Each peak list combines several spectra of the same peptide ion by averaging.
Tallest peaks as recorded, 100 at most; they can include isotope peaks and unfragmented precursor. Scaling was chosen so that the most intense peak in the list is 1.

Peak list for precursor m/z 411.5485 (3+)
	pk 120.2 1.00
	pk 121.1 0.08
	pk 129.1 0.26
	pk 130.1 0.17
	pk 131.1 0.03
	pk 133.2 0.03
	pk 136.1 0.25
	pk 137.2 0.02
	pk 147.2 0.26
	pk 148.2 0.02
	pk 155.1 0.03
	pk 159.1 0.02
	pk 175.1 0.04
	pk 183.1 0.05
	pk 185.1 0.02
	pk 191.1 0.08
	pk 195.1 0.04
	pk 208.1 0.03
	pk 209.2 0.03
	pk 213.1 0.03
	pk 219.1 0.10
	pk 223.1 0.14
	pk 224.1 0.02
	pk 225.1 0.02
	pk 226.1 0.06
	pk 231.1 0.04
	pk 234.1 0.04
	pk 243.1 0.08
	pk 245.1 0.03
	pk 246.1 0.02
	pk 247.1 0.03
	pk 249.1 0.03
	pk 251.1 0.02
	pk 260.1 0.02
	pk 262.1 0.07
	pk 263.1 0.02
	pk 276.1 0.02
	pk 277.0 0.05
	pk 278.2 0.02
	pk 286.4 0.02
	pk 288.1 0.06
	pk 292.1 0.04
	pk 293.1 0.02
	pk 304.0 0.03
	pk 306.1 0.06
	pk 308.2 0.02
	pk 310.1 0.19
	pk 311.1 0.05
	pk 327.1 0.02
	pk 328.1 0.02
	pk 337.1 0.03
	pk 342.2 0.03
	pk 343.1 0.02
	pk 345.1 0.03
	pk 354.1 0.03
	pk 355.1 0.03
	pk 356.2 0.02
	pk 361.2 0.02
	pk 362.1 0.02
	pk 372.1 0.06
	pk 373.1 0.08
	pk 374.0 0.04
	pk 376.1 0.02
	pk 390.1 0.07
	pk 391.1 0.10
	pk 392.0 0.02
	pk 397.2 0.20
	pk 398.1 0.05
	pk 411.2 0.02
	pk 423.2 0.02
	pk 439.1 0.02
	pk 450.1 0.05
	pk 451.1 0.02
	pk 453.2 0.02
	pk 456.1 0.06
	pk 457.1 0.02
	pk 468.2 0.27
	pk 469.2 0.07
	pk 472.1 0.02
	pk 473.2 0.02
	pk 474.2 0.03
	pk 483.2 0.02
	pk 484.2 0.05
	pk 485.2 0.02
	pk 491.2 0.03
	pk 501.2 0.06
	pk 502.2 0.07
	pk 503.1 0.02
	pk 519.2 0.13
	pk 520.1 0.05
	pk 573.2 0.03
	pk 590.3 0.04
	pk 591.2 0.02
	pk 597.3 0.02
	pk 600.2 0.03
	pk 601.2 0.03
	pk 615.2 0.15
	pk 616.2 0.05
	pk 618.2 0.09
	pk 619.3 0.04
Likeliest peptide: KNFEVFASYK
Confidence: firm, 99%
Mods: none; Chemical formula: C59H85N13O16; Calculated monoisotopic mass: 1231.6237 Da; Matched intensity: 53%; Residues the ladder does not order: K1-N2
Peak identities:
120.2 → F immonium
468.2 → y4
147.2 → y1
129.1 → y1-H2O
136.1 → Y immonium
397.2 → y3
310.1 → y2
615.2 → y5
519.2 → b4
618.2 → b5
243.1 → b2
373.1 → b3-NH3
390.1 → b3
469.2 → y4 isotope
616.2 → y5 isotope
520.1 → b4 isotope
398.1 → y3 isotope
619.3 → b5 isotope
362.1 → a3

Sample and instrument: The sample was taken from Zea mays. Tandem mass spectra were obtained by HCD. Expect fragment mass errors of up to 0.5 m/z.